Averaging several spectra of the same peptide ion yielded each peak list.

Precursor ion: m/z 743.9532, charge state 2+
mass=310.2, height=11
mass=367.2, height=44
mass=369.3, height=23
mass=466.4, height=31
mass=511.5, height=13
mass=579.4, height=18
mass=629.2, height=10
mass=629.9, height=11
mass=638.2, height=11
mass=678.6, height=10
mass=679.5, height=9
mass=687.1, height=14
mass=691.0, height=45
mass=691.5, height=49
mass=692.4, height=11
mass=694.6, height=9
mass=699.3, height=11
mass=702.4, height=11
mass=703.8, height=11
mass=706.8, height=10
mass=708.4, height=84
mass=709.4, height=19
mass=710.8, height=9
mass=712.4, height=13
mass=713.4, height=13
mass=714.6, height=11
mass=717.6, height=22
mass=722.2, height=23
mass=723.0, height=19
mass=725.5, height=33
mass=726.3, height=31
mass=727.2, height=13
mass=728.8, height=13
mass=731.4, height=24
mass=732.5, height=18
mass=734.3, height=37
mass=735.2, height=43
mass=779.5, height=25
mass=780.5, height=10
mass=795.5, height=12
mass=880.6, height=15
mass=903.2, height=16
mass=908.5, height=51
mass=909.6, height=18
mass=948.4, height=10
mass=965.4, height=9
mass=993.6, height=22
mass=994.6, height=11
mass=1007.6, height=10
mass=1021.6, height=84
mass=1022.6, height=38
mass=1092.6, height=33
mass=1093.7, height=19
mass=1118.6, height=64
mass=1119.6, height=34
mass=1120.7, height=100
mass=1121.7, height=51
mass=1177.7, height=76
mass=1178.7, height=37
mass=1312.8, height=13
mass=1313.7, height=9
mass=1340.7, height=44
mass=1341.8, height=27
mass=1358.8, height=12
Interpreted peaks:
310.2 y2
367.2 y3
692.4 y6
779.5 y7
908.5 y8
1021.6 y9
1118.6 y10
694.6 y12²⁺
369.3 b3
708.4 b6
795.5 b7
1120.7 b10
1177.7 b11
1340.7 b12
880.6 a8
993.6 a9
1312.8 a12
466.4 b4 or y4
511.5 y9²⁺ or b9²⁺
579.4 b5 or y5
735.2 p-H2O²⁺
709.4 b6 isotope
780.5 y7 isotope
909.6 y8 isotope
1022.6 y9 isotope
1119.6 y10 isotope
1121.7 b10 isotope
1178.7 b11 isotope
1341.8 b12 isotope
Assignment: VIRPLESLLVGYK [99%]
PTMs: none
Elemental formula: C70H119N17O18
Protein match: H/ACA ribonucleoprotein complex subunit cbf5 (cbf5, O14007)
Species: Schizosaccharomyces pombe
Order not fixed by the main ion series: I2-R3, L8-V10

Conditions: Species: Schizosaccharomyces pombe. Fragmentation was carried out by CID. Fragment tolerance: 0.5 m/z.